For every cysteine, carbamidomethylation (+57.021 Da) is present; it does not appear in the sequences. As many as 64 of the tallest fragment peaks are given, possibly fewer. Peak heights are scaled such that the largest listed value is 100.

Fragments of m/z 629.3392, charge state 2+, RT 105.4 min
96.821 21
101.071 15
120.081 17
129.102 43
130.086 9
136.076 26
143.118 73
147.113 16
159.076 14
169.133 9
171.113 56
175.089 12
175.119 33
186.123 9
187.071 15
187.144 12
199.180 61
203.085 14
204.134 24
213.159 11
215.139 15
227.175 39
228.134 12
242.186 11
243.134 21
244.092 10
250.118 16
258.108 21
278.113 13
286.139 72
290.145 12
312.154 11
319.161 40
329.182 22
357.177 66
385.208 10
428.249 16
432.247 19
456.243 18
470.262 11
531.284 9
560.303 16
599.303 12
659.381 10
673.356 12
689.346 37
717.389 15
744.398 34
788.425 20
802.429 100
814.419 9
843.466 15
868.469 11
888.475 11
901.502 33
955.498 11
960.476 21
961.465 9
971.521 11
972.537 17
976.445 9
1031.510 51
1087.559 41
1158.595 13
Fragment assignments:
147.113: y(1)
204.134: y(2)
319.161: y(3)
432.247: y(4)
560.303: y(5)
689.346: y(6)
802.429: y(7)
901.502: y(8)
972.537: y(9)
1087.559: y(10)
1158.595: y(11)
171.113: b(2)
286.139: b(3)
357.177: b(4)
456.243: b(5)
129.102: y(1)-18
130.086: y(1)-17
186.123: y(2)-18
143.118: a(2)
329.182: a(4)
428.249: a(5)
159.076: internal-AD-28
187.071: internal-AD
213.159: internal-VI
215.139: internal-IE-28
243.134: internal-IE
258.108: internal-EQ
470.262: internal-VIEQ
101.071: imm. Q
Sequences that fit:
#1 VADAVIEQLN[Deamidated]GK	almost certain
Modified residues: deamidation on N10
Monoisotopic mass: 1256.6612 Da
Explained intensity: 59%
Cleavages seen: 11 of 11
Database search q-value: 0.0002

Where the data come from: Digested with trypsin. Note that the data were acquired on Q Exactive with HCD fragmentation.